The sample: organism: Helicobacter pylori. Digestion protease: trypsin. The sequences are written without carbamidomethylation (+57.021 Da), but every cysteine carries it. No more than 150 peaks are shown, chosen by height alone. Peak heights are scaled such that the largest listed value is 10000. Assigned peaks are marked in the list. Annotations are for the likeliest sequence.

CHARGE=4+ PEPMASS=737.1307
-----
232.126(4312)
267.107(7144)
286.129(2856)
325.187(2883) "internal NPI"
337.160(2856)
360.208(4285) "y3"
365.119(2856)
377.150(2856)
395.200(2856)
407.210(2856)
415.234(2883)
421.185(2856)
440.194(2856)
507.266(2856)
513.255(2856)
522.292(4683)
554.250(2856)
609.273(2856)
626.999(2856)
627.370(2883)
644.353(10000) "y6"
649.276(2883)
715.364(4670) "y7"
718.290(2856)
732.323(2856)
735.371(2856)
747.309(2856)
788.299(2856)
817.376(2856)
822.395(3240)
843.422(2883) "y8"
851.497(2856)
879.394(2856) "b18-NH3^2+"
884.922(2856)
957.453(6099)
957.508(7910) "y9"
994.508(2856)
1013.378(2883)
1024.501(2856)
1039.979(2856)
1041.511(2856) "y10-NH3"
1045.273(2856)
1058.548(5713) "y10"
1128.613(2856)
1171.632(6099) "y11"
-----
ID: LNKNPISGSAFNSATGSQLTNQANAVQGR (confidence 0.90)
Calculated monoisotopic mass: 2944.4751 Da
Bond coverage: 7 of 28
Protein's organism: Helicobacter pylori
Neutral mass: 2944.494 Da